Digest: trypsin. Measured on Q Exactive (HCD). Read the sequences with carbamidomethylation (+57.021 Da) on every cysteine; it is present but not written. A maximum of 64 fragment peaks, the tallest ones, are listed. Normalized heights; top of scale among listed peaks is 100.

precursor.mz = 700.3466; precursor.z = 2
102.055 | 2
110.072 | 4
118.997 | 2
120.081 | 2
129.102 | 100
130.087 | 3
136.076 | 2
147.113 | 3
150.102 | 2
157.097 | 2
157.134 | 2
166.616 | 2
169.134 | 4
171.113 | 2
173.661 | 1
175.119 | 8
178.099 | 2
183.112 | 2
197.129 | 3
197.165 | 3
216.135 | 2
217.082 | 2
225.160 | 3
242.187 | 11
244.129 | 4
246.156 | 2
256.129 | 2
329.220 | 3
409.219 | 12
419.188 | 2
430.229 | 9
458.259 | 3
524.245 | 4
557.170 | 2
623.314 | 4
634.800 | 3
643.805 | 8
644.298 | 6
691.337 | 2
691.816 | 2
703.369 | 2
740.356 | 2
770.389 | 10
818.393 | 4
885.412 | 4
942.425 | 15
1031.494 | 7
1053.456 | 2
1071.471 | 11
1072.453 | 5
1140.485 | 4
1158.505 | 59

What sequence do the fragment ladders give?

Precursor m/z 700.3466, charge 2+, neutral mass 1398.679 Da.

Starting from water plus a proton (19.018), the y series reads from the C-terminus:
y1 175.119: +156.101 = R
y2 246.156: +71.037 = A
y3 409.219: +163.063 = Y
y4 524.245: +115.026 = D
y5 623.314: +99.069 = V
y6 770.389: +147.075 = F
y7 885.412: +115.023 = D
y8 942.425: +57.013 = G
y9 1071.471: +129.046 = E
y10 1158.505: +87.034 = S
From the final y ion to the whole peptide (MH+): 241.18 = a gap (could be K + L/I, in either order)

b series, read from the N-terminus, starting from a proton (1.007):
b2 242.187: +241.180 = a gap (could be K + L/I, in either order)
b3 329.220: +87.033 = S
b4 458.259: +129.039 = E

Together the steps give [241.180]SEGDFVDYAR, with each open stretch written as its mass.

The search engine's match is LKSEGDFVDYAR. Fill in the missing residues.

The gap of 241.180 is LK, calculated 241.179.
The peptide's calculated mass is 1398.678 Da.

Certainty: near certain
Fragment assignments: 175.119 = y1, 246.156 = y2, 409.219 = y3, 524.245 = y4, 623.314 = y5, 770.389 = y6, 885.412 = y7, 942.425 = y8, 1071.471 = y9, 1158.505 = y10, 643.805 = y11^2, 242.187 = b2, 329.220 = b3, 458.259 = b4, 1053.456 = y9-H2O, 1140.485 = y10-H2O, 634.800 = y11-H2O^2, 225.160 = b2-NH3, 691.337 = precursor-H2O^2, 216.135 = internal KS, 217.082 = internal SE, 102.055 = immonium E, 120.081 = immonium F, 136.076 = immonium Y